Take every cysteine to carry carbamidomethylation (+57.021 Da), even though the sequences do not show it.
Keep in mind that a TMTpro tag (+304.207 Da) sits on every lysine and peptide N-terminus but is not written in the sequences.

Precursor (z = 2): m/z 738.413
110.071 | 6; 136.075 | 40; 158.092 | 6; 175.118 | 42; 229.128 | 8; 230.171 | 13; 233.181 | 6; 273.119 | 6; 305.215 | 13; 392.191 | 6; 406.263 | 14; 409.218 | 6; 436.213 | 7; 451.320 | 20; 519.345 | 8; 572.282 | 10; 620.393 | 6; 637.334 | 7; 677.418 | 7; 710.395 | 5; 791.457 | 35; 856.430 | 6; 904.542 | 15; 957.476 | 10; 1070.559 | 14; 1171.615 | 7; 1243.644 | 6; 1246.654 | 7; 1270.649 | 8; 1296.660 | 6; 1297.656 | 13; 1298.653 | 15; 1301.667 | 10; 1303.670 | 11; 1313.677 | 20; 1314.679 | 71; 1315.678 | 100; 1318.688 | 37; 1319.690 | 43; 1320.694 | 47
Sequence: TITGNIYYAR
Match confidence: 0.99
PTMs: only the fixed ones | Chemical formula: C61[13C]7H107N15[15N]2O19 | Theoretical neutral mass: 1474.8105 Da | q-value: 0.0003 | Source protein: Protein FAM83D (FAM83D, Q9H4H8) | Position in protein: 223-232 | Measured neutral mass: 1474.811 Da | Order taken from the database: Y8-A9
Peak identities:
175.118 y1
409.218 y3
572.282 y4
856.430 y7
957.476 y8
1070.559 y9
406.263 b1
519.345 b2
620.393 b3
677.418 b4
791.457 b5
904.542 b6
158.092 y1-NH3
229.128 y2-NH3
392.191 y3-NH3
273.119 internal-TGN
136.075 imm. Y
305.215 intact tag

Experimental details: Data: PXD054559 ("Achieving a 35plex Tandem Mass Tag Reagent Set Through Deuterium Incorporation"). The sample was sourced from Homo sapiens. Peptides were produced with trypsin as the protease. Ions fragmented via HCD.